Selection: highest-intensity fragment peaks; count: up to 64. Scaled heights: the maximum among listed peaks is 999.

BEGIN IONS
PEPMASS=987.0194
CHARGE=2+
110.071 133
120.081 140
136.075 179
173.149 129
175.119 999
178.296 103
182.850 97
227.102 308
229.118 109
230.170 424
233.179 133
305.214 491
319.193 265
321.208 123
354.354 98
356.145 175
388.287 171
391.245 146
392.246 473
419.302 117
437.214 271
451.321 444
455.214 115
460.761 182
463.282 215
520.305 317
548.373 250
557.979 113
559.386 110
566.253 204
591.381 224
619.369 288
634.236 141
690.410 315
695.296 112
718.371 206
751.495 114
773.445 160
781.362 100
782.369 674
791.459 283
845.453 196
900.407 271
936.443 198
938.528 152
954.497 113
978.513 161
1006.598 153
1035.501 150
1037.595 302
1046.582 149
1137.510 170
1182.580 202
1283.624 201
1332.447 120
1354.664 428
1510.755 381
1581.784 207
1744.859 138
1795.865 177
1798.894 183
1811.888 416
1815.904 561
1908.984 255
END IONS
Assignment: (+304.21)-SAGVATFVLQEEFDR
Estimated probability: 0.50
Competing matches: (+304.21)-SAGVATFVIQEEFDR, 0.50
I/L variants: identical fragment masses.
Observed mass: 1972.024 Da
Peaks accounted for for the first candidate: y1 = 175.119; intact tag = 305.214; b1 = 392.246; y11 = 1354.664; y13 = 1510.755; b3 = 520.305; b5 = 690.410; b8 = 1037.595; b4 = 619.369; b6 = 791.459; y3 = 437.214; a4 = 591.381; b2 = 463.282; y14 = 1581.784; y12-H2O(2+) = 718.371; y4 = 566.253; y9 = 1182.580; y10 = 1283.624; y7 = 936.443; b14 = 1798.894; precursor-NH3(2+) = 978.513; b6-H2O = 773.445; b7 = 938.528; y8 = 1035.501; Imm-F = 120.081; y5 = 695.296

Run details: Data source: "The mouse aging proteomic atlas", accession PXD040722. Species: Mus musculus. The sample: strain: C57BL/6J; genotype: wild type; mixed in run: ages 6, 15, 24 and 30 months. Digestion enzyme: trypsin. Acquisition instrument: Orbitrap Fusion Lumos.